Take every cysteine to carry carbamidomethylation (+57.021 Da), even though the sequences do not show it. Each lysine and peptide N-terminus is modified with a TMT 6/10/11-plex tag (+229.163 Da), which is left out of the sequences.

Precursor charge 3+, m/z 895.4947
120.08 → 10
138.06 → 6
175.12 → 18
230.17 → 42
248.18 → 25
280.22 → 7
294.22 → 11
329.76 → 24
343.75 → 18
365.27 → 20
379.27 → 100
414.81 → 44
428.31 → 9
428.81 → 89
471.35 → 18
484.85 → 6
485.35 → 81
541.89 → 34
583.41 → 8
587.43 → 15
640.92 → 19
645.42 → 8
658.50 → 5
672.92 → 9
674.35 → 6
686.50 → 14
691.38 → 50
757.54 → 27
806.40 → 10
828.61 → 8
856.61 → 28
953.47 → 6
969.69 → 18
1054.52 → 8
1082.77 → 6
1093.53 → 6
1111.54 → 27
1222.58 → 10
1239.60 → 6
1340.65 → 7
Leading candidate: KVAVLLM(+15.99)DTQGTFDSQSTLR (0.99)
Mods: oxidation on M7
Formula: C111[13C]8H200N28[15N]2O37S
Theoretical neutral mass: 2683.4620 Da
Error: +0.1 ppm
Cleavages seen: 14 of 19
Neutral mass: 2683.462 Da
Residues whose order the peaks leave open: M7-D8, S15-L19
Matched peaks: imm(F) = 120.08; y(1) = 175.12; intact tag = 230.17; b(1)++ = 294.22; b(2)++ = 343.75; b(3)++ = 379.27; b(4)++ = 428.81; b(5)++ = 485.35; b(6)++ = 541.89; b(1) = 587.43; a(2) = 658.50; b(8)++ = 672.92; y(6)-NH3 = 674.35; b(2) = 686.50; y(6) = 691.38; b(3) = 757.54; y(7) = 806.40; a(4) = 828.61; b(4) = 856.61; y(8) = 953.47; b(5) = 969.69; y(9) = 1054.52; b(6) = 1082.77; y(10)-H2O = 1093.53; y(10) = 1111.54; y(11)-NH3 = 1222.58; y(11) = 1239.60; y(12) = 1340.65

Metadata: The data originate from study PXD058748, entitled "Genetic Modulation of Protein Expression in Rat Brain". Origin (species): Rattus norvegicus. Conditions of this sample: material: whole brain. Protease used: trypsin. Setup: Orbitrap Fusion, HCD.